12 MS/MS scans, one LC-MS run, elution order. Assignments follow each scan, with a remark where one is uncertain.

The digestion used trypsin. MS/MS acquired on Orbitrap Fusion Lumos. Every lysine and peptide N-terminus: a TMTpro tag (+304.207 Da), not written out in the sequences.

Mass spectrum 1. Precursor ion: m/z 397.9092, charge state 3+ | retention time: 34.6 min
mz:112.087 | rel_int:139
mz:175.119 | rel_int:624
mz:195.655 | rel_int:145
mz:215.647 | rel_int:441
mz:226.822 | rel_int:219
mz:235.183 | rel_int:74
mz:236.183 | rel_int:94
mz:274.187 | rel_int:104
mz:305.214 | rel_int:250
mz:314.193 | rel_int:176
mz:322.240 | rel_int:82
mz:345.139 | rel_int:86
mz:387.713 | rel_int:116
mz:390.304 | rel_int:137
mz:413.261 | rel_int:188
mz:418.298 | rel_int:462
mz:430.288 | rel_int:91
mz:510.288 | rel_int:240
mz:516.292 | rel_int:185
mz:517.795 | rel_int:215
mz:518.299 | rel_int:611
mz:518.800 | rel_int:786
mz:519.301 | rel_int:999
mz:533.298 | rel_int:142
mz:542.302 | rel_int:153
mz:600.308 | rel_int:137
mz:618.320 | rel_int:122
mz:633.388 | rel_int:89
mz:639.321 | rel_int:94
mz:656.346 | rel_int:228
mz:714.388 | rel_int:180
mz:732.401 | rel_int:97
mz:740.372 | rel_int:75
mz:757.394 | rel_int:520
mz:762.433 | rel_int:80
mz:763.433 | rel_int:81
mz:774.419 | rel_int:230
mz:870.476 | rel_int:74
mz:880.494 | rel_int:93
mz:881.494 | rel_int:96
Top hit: ITNEVRR (tentative)
Explained peaks:
ion	m/z
R-NH3 immonium	112.087
y(1)	175.119
y(3)++	215.647
tag ion	305.214
y(2)-NH3	314.193
int(TNE)	345.139
y(6)++	387.713
a(1)	390.304
y(3)-NH3	413.261
b(1)	418.298
y(3)	430.288
y(4)-NH3	542.302
b(3)	633.388
y(5)-NH3	656.346
y(6)-NH3	757.394
b(4)	762.433
y(6)	774.419

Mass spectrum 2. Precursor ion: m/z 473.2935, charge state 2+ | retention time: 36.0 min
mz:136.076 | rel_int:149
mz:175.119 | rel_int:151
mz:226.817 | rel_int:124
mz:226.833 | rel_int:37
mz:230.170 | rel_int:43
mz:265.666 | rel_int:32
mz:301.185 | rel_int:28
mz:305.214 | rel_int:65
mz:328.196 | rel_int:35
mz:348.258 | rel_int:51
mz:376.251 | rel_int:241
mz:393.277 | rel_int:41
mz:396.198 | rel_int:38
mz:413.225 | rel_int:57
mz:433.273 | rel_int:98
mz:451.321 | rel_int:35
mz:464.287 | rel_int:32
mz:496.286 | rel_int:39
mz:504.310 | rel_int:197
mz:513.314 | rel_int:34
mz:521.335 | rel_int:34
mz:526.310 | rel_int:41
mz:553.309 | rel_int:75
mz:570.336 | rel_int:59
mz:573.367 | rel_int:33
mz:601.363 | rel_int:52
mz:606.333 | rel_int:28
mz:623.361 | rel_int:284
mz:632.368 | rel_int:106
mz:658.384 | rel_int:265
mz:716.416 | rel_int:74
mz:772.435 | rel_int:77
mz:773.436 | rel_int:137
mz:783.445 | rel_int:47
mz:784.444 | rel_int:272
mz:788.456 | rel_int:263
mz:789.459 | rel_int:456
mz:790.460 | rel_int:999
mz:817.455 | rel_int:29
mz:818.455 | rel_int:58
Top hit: AGPAGIR (leaning)
Explained peaks:
ion	m/z
y(1)	175.119
tag ion	305.214
y(3)-NH3	328.196
a(1)	348.258
b(1)	376.251
b(2)	433.273
prec-H2O++	464.287
y(5)-NH3	496.286
y(5)	513.314
y(6)-NH3	553.309
y(6)	570.336
a(4)	573.367
b(4)	601.363
b(5)	658.384
Apparently also in the isolation window: AQQYPLHTR, charge 3, m/z 473.27; its peaks: y(3) 413.225, b(2) 504.310, y(4) 526.310, y(5) 623.361, b(3) 632.368

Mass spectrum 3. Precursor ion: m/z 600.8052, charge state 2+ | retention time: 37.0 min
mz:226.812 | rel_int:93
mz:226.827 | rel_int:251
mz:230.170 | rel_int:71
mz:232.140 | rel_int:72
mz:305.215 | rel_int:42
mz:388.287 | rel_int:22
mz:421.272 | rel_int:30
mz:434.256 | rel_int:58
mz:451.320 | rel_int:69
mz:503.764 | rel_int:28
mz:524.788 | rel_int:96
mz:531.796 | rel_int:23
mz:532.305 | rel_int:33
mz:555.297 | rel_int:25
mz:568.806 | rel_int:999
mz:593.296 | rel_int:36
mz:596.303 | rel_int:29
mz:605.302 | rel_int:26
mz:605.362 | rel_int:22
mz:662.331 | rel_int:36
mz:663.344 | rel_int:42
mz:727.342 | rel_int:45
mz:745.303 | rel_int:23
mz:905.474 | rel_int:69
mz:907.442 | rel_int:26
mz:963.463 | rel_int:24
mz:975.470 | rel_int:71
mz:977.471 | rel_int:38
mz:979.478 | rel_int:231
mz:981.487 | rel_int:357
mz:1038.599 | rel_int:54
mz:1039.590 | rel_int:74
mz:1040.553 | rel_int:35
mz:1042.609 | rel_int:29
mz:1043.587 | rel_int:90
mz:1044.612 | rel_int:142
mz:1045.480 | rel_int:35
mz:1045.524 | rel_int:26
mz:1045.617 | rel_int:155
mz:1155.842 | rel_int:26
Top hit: GSM(+15.99)MIEGR (fairly confident)
Elemental formula: C42[13C]7H86N12[15N]2O16S2
Explained peaks:
ion	m/z
y(2)	232.140
tag ion	305.215
a(2)	421.272
b(3)-CH4SO	532.305
prec-CH4SO++	568.806
b(3)	596.303
y(5)	605.302
b(4)-CH4SO	663.344
b(4)	727.342
b(6)-CH4SO	905.474

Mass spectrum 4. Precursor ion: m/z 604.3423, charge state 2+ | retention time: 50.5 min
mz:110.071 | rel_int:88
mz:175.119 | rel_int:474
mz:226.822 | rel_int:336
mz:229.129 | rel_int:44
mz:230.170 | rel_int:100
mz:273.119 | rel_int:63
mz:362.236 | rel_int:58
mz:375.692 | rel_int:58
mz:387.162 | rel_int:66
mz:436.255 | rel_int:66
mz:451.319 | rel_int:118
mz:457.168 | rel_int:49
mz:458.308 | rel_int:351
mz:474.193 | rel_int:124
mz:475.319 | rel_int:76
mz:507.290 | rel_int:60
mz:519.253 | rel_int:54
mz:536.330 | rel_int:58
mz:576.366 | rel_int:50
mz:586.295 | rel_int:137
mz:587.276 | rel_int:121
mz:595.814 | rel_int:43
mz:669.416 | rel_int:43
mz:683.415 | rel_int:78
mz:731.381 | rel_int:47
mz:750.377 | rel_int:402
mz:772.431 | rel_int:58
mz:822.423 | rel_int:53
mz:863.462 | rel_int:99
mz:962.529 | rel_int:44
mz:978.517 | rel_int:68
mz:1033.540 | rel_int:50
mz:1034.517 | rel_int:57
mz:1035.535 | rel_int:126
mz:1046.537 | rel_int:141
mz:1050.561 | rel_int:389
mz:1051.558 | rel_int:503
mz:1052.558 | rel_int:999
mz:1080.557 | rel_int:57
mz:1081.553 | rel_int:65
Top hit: MAQDIVAR (confident)
Elemental formula: C45[13C]7H91N13[15N]2O15S
Explained peaks:
ion	m/z
y(1)	175.119
y(2)-NH3	229.129
b(1)	436.255
y(4)	458.308
b(2)	507.290
b(4)	750.377
y(7)	772.431
b(5)	863.462
b(6)	962.529

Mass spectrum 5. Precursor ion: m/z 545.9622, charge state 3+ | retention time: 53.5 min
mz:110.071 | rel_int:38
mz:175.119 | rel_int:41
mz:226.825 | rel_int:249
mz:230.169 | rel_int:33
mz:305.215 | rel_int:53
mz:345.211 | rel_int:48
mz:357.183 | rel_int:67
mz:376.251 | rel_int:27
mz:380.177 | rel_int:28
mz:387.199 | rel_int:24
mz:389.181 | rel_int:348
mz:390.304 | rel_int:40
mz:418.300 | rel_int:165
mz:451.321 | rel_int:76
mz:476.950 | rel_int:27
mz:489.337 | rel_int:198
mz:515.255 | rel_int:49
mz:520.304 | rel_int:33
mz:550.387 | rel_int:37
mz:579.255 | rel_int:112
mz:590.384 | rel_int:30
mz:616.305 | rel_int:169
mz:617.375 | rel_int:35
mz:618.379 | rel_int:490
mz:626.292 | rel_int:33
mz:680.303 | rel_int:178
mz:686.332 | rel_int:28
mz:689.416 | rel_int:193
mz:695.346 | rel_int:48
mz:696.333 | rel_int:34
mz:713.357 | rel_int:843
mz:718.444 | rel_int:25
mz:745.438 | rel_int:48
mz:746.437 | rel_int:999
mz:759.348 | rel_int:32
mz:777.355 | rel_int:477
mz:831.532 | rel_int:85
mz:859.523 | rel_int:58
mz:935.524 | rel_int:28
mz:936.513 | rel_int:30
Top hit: LAEAGIPTQM(+15.99)ER (confident)
Elemental formula: C63[13C]7H119N17[15N]2O23S
Explained peaks:
ion	m/z
y(1)	175.119
tag ion	305.215
y(6)-CH4SO++	357.183
y(6)-H2O++	380.177
y(3)-CH4SO	387.199
y(6)++	389.181
a(1)	390.304
b(1)	418.300
b(2)	489.337
y(4)-CH4SO	515.255
y(4)	579.255
a(3)	590.384
y(5)-CH4SO	616.305
b(3)	618.379
y(5)	680.303
b(4)	689.416
y(6)-CH4SO	713.357
a(5)	718.444
b(5)	746.437
y(6)-H2O	759.348
y(6)	777.355
a(6)	831.532
b(6)	859.523

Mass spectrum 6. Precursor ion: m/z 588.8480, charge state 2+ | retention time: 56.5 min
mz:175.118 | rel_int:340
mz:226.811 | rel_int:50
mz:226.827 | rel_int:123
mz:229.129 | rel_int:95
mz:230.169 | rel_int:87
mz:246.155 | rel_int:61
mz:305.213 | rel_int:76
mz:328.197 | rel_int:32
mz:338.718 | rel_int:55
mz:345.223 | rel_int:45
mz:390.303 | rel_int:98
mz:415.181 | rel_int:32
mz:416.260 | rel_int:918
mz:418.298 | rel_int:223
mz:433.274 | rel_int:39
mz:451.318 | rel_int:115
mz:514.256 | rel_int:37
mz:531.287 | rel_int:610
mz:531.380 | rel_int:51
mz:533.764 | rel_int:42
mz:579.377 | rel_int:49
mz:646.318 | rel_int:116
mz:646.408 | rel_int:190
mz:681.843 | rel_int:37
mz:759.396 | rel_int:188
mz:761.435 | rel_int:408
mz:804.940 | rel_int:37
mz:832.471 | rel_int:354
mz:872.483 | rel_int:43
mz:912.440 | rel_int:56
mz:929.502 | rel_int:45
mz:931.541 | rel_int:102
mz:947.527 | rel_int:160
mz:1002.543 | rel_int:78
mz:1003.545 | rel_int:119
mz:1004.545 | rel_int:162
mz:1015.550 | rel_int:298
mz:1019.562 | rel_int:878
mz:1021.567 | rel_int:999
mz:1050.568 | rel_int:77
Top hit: IIDDAVAR (confident)
Elemental formula: C45[13C]7H90N12[15N]2O16
Explained peaks:
ion	m/z
y(1)	175.118
y(2)-NH3	229.129
y(2)	246.155
tag ion	305.213
y(3)-NH3	328.197
y(3)	345.223
a(1)	390.303
int(IDDA)	415.181
y(4)	416.260
b(1)	418.298
y(5)-NH3	514.256
y(5)	531.287
b(2)	531.380
y(6)	646.318
b(3)	646.408
y(7)	759.396
b(4)	761.435
b(5)	832.471
b(6)	931.541

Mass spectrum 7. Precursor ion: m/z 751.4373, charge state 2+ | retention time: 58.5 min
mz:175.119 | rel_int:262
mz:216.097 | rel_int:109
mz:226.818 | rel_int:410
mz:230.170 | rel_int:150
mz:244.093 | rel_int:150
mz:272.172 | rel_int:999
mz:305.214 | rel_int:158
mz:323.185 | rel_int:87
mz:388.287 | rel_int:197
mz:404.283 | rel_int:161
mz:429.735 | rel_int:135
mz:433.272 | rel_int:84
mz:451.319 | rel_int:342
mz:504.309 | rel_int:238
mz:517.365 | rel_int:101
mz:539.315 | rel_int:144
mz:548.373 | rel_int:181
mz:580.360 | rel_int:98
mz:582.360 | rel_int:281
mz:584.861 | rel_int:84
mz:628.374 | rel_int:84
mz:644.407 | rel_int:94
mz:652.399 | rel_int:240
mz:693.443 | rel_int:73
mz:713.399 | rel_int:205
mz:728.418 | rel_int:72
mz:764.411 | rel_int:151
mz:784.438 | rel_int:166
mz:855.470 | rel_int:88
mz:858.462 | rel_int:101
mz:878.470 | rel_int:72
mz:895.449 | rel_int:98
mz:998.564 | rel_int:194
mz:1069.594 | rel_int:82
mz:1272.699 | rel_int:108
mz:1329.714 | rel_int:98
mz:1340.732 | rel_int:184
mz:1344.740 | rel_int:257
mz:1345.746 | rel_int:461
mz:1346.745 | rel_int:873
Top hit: GAAPQEVVSAIR (fairly confident)
Elemental formula: C59[13C]7H113N17[15N]2O20
Explained peaks:
ion	m/z
y(1)	175.119
tag ion	305.214
b(2)	433.272
b(3)	504.309
y(6)	644.407
b(6)	858.462
y(9)	998.564
y(10)	1069.594

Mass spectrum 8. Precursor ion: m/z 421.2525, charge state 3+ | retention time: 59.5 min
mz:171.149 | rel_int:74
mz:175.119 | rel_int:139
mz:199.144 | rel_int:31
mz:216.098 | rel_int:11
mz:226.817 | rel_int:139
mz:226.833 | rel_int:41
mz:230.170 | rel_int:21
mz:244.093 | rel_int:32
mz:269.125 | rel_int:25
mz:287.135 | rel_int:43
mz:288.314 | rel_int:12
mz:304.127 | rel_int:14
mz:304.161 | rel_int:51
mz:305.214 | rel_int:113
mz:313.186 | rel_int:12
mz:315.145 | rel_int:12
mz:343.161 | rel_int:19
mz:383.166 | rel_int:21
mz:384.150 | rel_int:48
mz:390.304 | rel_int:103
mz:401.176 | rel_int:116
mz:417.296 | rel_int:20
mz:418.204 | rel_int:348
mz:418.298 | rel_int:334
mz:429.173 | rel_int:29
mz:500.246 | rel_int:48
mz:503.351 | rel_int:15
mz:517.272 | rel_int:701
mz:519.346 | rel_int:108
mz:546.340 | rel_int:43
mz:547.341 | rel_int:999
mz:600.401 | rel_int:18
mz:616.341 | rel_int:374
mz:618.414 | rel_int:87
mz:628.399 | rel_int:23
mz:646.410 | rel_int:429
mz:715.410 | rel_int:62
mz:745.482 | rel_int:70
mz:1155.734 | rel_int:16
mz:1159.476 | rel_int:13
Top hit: LEVVVNER (confident)
Elemental formula: C49[13C]7H97N13[15N]2O17
Explained peaks:
ion	m/z
int(VV-CO)	171.149
y(1)	175.119
int(VV)	199.144
int(NE-CO)	216.098
int(NE)	244.093
y(2)-NH3	287.135
y(2)	304.161
tag ion	305.214
int(VVN)	313.186
int(VNE)	343.161
a(1)	390.304
y(3)-NH3	401.176
y(3)	418.204
b(1)	418.298
y(4)-NH3	500.246
y(4)	517.272
a(2)	519.346
b(2)	547.341
y(5)	616.341
a(3)	618.414
b(3)-H2O	628.399
b(3)	646.410
y(6)	715.410
b(4)	745.482

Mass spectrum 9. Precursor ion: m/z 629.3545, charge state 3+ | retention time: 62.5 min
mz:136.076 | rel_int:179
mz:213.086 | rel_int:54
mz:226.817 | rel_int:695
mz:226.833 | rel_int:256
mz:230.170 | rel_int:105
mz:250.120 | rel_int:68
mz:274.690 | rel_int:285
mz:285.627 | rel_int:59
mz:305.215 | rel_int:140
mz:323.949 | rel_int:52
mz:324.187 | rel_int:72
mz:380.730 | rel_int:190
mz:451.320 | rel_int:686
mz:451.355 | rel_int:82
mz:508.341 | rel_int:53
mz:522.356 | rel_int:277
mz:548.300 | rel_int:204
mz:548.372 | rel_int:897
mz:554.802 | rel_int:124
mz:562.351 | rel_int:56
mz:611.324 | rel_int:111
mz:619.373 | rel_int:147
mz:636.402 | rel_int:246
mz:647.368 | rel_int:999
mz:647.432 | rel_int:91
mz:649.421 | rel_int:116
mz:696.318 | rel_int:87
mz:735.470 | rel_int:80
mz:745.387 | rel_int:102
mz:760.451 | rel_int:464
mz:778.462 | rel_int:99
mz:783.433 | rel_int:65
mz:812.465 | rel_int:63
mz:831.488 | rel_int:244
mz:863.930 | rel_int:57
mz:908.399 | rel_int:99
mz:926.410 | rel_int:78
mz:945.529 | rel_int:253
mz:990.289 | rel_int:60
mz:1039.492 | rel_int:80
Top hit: DAGVLANYETPK (confident)
Elemental formula: C72[13C]14H138N16[15N]4O26
Explained peaks:
ion	m/z
Y immonium	136.076
y(2)++	274.690
tag ion	305.215
y(4)-H2O++	380.730
y(1)	451.320
b(3)	548.300
y(2)	548.372
y(7)-H2O++	554.802
a(4)	619.373
b(4)	647.368
y(3)	649.421
b(5)	760.451
y(4)	778.462
b(6)	831.488
b(7)	945.529
Apparently also in the isolation window: M(+15.99)DEETLIVGQK, charge 3, m/z 629.68; its peaks: y(3) 636.402, b(3) 696.318, y(4) 735.470, b(5) 926.410, b(6) 1039.492

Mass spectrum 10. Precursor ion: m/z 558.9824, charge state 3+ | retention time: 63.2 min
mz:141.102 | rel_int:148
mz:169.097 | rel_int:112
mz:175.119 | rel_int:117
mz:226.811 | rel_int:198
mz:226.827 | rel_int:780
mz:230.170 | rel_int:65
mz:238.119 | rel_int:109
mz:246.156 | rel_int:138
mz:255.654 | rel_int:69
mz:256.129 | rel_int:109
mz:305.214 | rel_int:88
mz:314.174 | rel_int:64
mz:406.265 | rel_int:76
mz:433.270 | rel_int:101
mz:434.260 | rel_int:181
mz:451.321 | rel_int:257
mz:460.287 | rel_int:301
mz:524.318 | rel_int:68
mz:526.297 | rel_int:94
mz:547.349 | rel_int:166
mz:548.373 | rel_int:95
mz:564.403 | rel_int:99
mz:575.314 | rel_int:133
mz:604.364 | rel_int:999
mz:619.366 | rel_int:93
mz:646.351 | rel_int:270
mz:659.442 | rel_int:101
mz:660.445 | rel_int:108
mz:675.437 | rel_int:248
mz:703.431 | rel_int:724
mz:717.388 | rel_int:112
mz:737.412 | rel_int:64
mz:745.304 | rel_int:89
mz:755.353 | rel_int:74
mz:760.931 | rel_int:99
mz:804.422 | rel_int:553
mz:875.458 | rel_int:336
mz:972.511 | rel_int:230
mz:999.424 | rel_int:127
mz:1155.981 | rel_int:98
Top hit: ELGVPASAADITAR (confident)
Elemental formula: C66[13C]7H124N18[15N]2O24
Explained peaks:
ion	m/z
int(PA-CO)	141.102
int(PA)	169.097
y(1)	175.119
int(PAS-H2O)	238.119
y(2)	246.156
int(PAS)	256.129
tag ion	305.214
a(1)	406.265
b(1)	434.260
y(4)	460.287
y(5)	575.314
b(3)	604.364
y(6)	646.351
a(4)	675.437
b(4)	703.431
y(7)	717.388
y(8)	804.422
y(9)	875.458
y(10)	972.511

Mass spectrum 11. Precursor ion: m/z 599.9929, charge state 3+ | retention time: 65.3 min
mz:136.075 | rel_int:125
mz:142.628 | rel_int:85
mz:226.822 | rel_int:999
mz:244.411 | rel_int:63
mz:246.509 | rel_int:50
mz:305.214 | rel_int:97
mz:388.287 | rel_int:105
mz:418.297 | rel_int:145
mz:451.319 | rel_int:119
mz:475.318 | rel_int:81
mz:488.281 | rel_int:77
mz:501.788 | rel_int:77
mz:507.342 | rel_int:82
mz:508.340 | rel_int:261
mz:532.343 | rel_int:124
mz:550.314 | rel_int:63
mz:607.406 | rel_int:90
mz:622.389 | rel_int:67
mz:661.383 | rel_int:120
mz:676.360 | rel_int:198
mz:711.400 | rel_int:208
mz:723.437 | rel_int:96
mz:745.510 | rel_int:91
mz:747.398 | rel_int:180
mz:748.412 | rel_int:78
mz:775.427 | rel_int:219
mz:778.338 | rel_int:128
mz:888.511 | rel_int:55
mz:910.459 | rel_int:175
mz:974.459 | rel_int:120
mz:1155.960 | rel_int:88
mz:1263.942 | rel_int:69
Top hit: INENLYASTALER (confident)
Elemental formula: C72[13C]7H129N19[15N]2O26
Explained peaks:
ion	m/z
Y immonium	136.075
tag ion	305.214
b(1)	418.297
y(4)	488.281
b(2)	532.343
b(3)	661.383
y(6)	676.360
y(7)	747.398
b(4)	775.427
b(5)	888.511
y(8)	910.459

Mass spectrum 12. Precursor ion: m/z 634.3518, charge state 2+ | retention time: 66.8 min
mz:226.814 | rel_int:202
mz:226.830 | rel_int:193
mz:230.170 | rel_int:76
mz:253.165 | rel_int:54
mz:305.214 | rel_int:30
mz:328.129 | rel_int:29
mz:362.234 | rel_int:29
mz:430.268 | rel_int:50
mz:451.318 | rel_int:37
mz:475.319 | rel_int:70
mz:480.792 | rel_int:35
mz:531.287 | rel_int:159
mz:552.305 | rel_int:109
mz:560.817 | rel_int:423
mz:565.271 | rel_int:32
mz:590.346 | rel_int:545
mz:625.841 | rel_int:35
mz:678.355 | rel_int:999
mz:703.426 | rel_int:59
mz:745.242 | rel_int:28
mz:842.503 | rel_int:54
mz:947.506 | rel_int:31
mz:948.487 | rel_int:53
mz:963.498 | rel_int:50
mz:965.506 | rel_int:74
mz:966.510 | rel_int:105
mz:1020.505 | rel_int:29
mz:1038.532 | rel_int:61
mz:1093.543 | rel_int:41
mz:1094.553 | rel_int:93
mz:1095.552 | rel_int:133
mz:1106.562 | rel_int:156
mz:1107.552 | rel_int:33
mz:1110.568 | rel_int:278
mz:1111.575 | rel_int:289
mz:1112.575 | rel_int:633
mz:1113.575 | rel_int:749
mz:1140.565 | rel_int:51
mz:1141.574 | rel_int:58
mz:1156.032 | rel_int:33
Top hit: GLDLRENF (leaning)
Explained peaks:
ion	m/z
tag ion	305.214
b(1)	362.234
b(5)++	430.268
b(2)	475.319
y(4)	565.271
b(3)	590.346
prec-NH3++	625.841
y(5)	678.355
b(4)	703.426
b(5)-NH3	842.503